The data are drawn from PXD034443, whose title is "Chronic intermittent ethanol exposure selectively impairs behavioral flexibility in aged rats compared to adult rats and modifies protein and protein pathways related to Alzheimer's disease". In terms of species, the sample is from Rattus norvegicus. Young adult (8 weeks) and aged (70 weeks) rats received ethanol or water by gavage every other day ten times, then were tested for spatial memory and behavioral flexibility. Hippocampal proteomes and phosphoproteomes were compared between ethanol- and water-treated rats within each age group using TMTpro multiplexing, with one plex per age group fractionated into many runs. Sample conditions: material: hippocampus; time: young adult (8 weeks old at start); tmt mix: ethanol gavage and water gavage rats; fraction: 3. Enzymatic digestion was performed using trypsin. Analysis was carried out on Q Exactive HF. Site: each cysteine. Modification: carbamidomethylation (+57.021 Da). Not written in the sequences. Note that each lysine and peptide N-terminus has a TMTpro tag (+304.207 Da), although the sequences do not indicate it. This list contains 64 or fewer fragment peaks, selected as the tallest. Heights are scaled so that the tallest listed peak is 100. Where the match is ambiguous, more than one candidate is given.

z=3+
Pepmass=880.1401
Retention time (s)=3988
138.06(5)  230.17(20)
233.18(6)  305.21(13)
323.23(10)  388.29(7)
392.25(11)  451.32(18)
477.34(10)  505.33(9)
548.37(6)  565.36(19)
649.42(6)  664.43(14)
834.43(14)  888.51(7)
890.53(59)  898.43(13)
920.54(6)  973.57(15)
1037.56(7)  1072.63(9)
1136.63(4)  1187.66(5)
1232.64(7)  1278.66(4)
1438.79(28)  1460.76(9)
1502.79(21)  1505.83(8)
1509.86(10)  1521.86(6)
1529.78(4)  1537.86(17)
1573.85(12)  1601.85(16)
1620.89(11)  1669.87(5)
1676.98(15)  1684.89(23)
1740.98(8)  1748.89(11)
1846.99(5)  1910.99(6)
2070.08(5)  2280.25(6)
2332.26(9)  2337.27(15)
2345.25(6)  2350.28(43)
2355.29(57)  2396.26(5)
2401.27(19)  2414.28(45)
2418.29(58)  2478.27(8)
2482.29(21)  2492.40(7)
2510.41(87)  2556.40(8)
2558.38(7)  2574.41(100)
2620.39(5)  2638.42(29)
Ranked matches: {"SIM[Oxidation]MDGKDVM[Oxidation]PEVNK": "60%", "SIMM[Oxidation]DGKDVM[Oxidation]PEVNK": "35%"}
The fragments leave the site open.
Source protein: Glucose-6-phosphate isomerase (Gpi, Q6P6V0); Organism: Rattus norvegicus
Annotation for the first candidate: 890.53 is y5+; 2638.42 is precursor+; 1438.79 is b8-CH4SO+; 1684.89 is b10-CH4SO+; 1502.79 is b8+; 565.36 is y2+; 451.32 is y1+; 1537.86 is b9-CH4SO+; 1601.85 is b9+; 1676.98 is y10-CH4SO+; 973.57 is y6-CH4SO+; 834.43 is b5-CH4SO+; 664.43 is y3+; 305.21 is tag ion; 898.43 is b5+; 1573.85 is a9+; 1748.89 is b10+; 392.25 is b1+; 477.34 is a2+; 505.33 is b2+; 1072.63 is y7-CH4SO+; 1740.98 is y10+; 1037.56 is y6+; 1910.99 is b12-CH4SO+; 1187.66 is y8-CH4SO+; 2070.08 is y13-CH4SO+; 1136.63 is y7+